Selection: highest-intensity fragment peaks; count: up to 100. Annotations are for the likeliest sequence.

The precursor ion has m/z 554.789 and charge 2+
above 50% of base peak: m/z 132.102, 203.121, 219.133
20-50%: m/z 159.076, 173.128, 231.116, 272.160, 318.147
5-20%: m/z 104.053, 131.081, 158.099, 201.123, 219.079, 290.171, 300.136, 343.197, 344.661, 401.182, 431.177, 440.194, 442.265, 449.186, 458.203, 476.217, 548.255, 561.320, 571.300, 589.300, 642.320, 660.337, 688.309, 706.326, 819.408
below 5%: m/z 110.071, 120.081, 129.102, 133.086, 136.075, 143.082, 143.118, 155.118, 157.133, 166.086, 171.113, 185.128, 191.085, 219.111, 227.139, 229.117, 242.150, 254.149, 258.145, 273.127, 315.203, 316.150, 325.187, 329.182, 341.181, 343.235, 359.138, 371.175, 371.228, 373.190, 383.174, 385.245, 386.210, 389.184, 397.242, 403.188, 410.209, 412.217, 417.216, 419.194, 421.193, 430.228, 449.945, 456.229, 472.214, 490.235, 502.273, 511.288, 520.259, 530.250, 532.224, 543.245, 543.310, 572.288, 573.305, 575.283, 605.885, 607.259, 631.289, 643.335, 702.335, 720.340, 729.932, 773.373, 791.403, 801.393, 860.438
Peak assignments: 132.10 [y1+ +L], 219.13 [y2+ +S], 290.17 [y3+ +A], 561.32 [y6+ +TGL], 231.12 [b2+ +MV], 318.15 [b3+ +S], 449.19 [b4+ +M], 548.26 [b5+ +V], 706.33 [b7+ +TG], 819.41 [b8+ +L], 201.12 [y2-H2O+], 272.16 [y3-H2O+], 385.25 [y4-H2O+], 442.27 [y5-H2O+], 543.31 [y6-H2O+], 300.14 [b3-H2O+], 431.18 [b4-H2O+], 530.25 [b5-H2O+], 631.29 [b6-H2O+], 688.31 [b7-H2O+], 801.39 [b8-H2O+], 203.12 [a2+], 421.19 [a4+], 520.26 [a5+], 131.08 [internal TG-CO], 143.12 [internal GL-CO], 157.13 [internal LA-CO], 159.08 [internal TG], 171.11 [internal GL], 185.13 [internal LA], 191.09 [internal SM-CO], 219.08 [internal SM], 242.15 [internal GLA], 258.15 [internal VTG], 329.18 [internal GLAS], 343.20 [internal TGLA], 371.23 [internal VTGL], 389.18 [internal MVTG], 417.22 [internal VSMV], 419.19 [internal SMVT], 104.05 [M immonium]
Match: MVSMVTGLASL
Estimated confidence: 99%
Other candidates: none
Modifications: none; Molecular formula: C47H85N11O15S2; Calculated mass: 1107.5668 Da; Matched intensity: 69%; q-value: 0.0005; Protein: Mitofusin-2 (MFN2, O95140); Position in protein: 600-610; Protein's organism: Homo sapiens; Order not shown by the fragments: M1-V2, T6-G7

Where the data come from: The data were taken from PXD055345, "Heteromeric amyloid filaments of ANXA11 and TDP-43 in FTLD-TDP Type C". Biological source: Homo sapiens. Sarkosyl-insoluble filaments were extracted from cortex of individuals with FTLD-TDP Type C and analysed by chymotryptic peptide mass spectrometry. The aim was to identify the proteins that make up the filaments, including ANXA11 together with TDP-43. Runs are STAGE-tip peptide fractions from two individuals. Sample conditions: material: prefrontal cortex, sarkosyl-insoluble filament extract; clinical group: FTLD-TDP type C; extract: sarkosyl-insoluble, chymotrypsin digest; fraction: 2. Enzyme: chymotrypsin. Acquired on Q Exactive Plus with HCD.